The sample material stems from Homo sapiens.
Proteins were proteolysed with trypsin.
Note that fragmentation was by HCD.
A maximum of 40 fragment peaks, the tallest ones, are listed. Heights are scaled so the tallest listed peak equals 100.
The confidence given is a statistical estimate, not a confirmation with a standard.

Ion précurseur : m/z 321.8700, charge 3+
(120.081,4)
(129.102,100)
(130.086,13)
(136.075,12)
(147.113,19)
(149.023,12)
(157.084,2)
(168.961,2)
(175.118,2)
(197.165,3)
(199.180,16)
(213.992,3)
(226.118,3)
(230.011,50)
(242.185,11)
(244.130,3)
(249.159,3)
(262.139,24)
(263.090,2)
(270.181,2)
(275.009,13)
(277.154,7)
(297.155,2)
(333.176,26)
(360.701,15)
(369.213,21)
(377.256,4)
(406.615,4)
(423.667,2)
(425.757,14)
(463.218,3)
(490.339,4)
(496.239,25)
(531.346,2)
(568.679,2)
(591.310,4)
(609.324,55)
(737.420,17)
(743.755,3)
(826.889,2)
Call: LLKLYADK - strong
Monoisotopic mass: 962.5801 Da | Error: +8.4 ppm | Share of listed intensity explained: 76% | Bonds covered: 7 of 7 | Protein: Dedicator of cytokinesis protein 10 (DOCK10, Q96BY6) | Protein positions: 1913-1920
Assignments: y1-18 129.102 | y1-17 130.086 | immonium Y 136.075 | y1 147.113 | a2 199.180 | internal LK 242.185 | y2-18 244.130 | internal LY-28 249.159 | y2 262.139 | internal LY 277.154 | y3 333.176 | y6-17^2 360.701 | y6^2 369.213 | y7^2 425.757 | internal LYAD 463.218 | y4 496.239 | y5-18 591.310 | y5 609.324 | y6 737.420